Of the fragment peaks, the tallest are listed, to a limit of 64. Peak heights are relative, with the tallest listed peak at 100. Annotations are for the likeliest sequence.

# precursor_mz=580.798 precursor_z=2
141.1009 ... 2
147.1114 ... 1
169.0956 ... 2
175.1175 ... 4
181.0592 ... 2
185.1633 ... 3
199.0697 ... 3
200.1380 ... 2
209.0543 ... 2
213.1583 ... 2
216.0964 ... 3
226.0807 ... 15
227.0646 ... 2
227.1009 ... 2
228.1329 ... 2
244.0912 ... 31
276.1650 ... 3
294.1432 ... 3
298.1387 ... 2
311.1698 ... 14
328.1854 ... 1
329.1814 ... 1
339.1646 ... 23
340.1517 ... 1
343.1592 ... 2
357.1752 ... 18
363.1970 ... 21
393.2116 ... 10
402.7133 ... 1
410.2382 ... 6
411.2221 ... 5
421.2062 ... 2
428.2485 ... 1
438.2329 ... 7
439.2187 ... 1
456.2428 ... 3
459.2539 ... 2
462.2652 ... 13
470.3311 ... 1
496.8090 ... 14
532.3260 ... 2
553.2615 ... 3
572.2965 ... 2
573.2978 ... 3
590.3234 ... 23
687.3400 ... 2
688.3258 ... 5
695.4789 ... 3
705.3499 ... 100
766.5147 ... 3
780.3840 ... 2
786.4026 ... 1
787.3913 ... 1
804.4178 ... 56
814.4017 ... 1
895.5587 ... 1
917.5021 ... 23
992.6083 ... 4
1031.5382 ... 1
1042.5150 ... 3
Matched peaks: y1+ = 175.12, y2+ = 276.17, y3+ = 363.20, y4+ = 462.27, y5+ = 590.32, y6+ = 705.35, y7+ = 804.42, y7++ = 402.71, y8+ = 917.50, y8++ = 459.25, y9+ = 1031.54, b2+ = 244.09, b3+ = 357.18, b4+ = 456.24, y5-NH3+ = 573.30, y6-H2O+ = 687.34, y6-NH3+ = 688.33, y7-H2O+ = 786.40, y7-NH3+ = 787.39, b2-H2O+ = 226.08, b2-NH3+ = 227.06, b3-H2O+ = 339.16, b3-NH3+ = 340.15, b4-H2O+ = 438.23, b4-NH3+ = 439.22, b5-H2O+ = 553.26, b7-H2O+ = 780.38, a2+ = 216.10, a3+ = 329.18, a4+ = 428.25, int LV-CO = 185.16, int NL-CO = 200.14, int LV = 213.16, int NL = 228.13, int LVD = 328.19, int VDQ = 343.16
Call: ENLVDQVSTR
Confidence: very strong, 99%
Calculated mass: 1159.5833 Da | Explained intensity: 81%

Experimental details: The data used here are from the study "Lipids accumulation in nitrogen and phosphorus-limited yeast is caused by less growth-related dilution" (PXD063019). Species in the dataset: Yarrowia lipolytica and Rhodotorula toruloides. Peptides were produced with trypsin as the protease. Which fragmentation method? HCD.